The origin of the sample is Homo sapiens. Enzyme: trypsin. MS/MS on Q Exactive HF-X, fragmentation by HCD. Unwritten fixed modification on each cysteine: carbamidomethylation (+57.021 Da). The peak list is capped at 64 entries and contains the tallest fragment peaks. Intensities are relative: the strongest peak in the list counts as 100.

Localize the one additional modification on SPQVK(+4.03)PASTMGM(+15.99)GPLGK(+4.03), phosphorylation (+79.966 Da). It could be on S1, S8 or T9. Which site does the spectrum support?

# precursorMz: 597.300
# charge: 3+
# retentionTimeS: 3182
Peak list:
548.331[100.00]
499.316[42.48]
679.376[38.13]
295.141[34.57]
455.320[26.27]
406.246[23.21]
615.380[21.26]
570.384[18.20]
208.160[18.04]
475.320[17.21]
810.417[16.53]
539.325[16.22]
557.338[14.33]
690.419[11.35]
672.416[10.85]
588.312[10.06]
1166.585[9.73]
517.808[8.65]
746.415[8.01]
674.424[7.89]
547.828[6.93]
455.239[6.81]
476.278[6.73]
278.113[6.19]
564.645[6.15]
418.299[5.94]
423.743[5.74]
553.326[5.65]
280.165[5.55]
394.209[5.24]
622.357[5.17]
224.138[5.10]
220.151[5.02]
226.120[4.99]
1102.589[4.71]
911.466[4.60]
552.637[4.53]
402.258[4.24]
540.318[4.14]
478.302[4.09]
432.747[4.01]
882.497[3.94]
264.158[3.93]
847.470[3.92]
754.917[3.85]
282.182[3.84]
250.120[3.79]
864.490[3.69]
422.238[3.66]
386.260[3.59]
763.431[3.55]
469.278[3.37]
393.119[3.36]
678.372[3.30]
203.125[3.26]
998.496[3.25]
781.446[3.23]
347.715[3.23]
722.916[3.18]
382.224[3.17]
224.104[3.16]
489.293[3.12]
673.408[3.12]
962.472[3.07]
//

The residue carrying it is S1: S(+79.97)PQVK(+4.03)PASTMGM(+15.99)GPLGK(+4.03). b3 at 393.119, y15^2+ at 763.431 and y12 at 1166.585: consistent with S1, not with S8. It is S1, and not T9, that fits y15^2+ at 763.431, y9 at 911.466 and y12 at 1166.585.

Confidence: secure
Assignments: 208.160 y2, 295.141 b3-H3PO4, 347.715 b7-H3PO4^2+, 393.119 b3, 394.209 b4-H3PO4, 418.299 y4, 475.320 y5, 564.645 prec-H3PO4^3+, 615.380 y7-CH4SO, 622.357 y6, 679.376 y7, 746.415 y8-CH4SO, 754.917 y15-NH3^2+, 763.431 y15^2+, 781.446 b8-H3PO4, 810.417 y8, 847.470 y9-CH4SO, 882.497 b9-H3PO4, 911.466 y9, 962.472 b9-H2O, 998.496 y10, 1102.589 y12-CH4SO, 1166.585 y12